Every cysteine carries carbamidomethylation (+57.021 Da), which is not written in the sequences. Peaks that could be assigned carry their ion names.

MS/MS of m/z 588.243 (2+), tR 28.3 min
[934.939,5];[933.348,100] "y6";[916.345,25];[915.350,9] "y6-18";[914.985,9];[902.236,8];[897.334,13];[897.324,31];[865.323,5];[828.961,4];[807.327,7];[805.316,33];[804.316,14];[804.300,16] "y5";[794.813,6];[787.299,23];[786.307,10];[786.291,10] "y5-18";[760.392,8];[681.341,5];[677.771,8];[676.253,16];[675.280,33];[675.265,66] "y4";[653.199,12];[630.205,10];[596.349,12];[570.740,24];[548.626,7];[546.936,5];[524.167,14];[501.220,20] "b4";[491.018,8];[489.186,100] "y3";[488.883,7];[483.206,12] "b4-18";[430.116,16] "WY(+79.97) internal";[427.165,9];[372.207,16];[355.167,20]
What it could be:
* ELEEWY(+79.97)AR - 0.99
PTMs: phosphorylation on Y6; Chemical formula: C50H71N12O19P; Calculated mass: 1174.4696 Da; Share of listed intensity explained: 46%; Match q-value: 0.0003; Observed mass: 1174.471 Da; Stretches of unproven order: E1-L2, Y6-R8

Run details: The sample under study is from Homo sapiens. Sample details: strain: HEK293T; material: cell lysate; extract: TiO2 phosphopeptide enrichment. Enzymatic digestion was performed using trypsin.